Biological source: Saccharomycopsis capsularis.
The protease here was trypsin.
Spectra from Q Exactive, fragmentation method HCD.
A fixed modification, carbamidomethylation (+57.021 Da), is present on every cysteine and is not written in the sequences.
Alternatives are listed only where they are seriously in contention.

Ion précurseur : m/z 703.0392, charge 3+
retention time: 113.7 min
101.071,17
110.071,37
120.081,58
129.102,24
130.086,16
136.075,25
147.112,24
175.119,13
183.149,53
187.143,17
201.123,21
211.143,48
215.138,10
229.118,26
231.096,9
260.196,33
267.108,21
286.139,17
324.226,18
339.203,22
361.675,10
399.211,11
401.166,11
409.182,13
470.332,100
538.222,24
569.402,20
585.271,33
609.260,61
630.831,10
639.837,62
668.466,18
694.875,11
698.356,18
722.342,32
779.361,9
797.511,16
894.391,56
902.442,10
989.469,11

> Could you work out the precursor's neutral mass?
It comes to 2106.096 Da, via (m/z − 1.00728) × 3.

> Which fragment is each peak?
mz,ion
147.112,y1 +K
260.196,y2 +L
187.143,y3²⁺ +I
470.332,y4 +P
267.108,b2 +HE
409.182,b4 +AA
538.222,b5 +E
609.260,b6 +A
722.342,b7 +L
361.675,b7²⁺
779.361,b8 +G
894.391,b9 +D
129.102,y1-H2O
130.086,y1-NH3
989.469,b10-H2O
183.149,internal IP-CO
201.123,internal DI-CO
211.143,internal IP
229.118,internal DI
286.139,internal LGD
324.226,internal IPI
401.166,internal EAAE
110.071,imm(H)

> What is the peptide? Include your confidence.
#1 HEAAEALGDIDSSEVIPILK: near certain

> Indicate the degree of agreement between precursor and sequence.
The theoretical m/z is 703.0354, which gives an error of +5.4 ppm.